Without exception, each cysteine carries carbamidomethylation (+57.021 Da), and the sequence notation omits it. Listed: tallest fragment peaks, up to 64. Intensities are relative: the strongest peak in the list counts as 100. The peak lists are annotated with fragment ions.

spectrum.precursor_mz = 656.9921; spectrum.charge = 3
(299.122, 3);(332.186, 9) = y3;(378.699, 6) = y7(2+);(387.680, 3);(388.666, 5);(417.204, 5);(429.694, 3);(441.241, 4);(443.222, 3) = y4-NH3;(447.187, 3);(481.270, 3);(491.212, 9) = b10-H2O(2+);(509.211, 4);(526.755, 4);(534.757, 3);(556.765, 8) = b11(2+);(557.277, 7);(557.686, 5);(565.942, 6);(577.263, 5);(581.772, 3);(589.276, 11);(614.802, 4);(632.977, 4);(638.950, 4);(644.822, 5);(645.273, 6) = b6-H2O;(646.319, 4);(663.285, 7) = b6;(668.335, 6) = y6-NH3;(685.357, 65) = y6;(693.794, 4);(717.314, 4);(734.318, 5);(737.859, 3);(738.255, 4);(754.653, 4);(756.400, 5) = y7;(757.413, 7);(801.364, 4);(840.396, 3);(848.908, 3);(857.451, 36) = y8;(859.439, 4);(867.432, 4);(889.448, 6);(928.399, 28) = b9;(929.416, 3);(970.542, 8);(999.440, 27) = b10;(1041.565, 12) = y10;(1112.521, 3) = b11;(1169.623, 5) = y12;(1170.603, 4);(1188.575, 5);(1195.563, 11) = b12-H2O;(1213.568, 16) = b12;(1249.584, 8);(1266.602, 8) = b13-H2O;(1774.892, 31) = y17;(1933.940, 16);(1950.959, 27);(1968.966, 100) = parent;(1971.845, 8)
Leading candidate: GHSFSFHGAALTAPQQGQK
Chance of being right: 99%
Matched intensity: 63%; Cleavages seen: 9 of 18; Organism: Mus musculus; Observed mass: 1967.954 Da; Residues the ladder does not order: G1-H2, S3-F6, G8-A9, P14-Q16, G17-K19

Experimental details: Sample origin: Mus musculus. Sample conditions: material: sperm from caudal epididymis; time: 8 weeks old; multiplexed genotypes: Tmem232 knockout and wild type. The enzyme used for digestion was trypsin. MS/MS acquired on timsTOF Pro. Fragment peaks have been charge-reduced to 1+ wherever their charge could be determined.